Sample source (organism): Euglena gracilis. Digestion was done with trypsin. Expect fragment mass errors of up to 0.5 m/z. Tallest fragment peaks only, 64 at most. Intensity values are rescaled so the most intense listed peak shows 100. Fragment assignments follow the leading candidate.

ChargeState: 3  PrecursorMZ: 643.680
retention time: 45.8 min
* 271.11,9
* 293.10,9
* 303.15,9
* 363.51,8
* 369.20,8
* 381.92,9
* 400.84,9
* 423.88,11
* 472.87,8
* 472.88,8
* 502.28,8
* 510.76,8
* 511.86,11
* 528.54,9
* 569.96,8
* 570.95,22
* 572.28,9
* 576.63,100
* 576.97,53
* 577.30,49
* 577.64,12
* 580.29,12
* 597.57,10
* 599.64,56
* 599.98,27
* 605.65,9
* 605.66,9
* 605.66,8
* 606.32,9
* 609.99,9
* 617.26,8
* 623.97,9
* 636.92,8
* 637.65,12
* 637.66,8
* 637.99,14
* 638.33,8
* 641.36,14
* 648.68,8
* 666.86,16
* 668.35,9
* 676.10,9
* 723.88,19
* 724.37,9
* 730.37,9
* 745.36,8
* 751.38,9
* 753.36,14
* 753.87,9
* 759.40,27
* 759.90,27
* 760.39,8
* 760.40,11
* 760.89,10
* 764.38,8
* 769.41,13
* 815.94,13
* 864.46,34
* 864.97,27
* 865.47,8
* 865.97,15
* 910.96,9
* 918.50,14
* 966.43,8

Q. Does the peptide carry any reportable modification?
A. None to report.

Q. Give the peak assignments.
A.
303.15  y2
641.36  y5
769.41  y6
666.86  y11++
723.88  y12++
759.40  y13++
815.94  y14++
576.63  y15+++
580.29  b7-NH3
764.38  b9-NH3
864.46  y15++ or y7-H2O
637.99  precursor-H2O+++

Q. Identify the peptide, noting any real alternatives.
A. GGSPLANLAEHLQQPLQR (very strong)

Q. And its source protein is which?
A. Light-harvesting complex I LH38 proteins (P08976), residues 148 to 165 (other genes whose proteins hold it: 1).

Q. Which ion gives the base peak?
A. The peak at m/z 576.63 is y15+++: the last 15 residues (PLANLAEHLQQPLQR), charge 3+.

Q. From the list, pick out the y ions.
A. y2, y5, y6, y11, y12, y13, y14 and y15.

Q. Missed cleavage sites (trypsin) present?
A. There are none.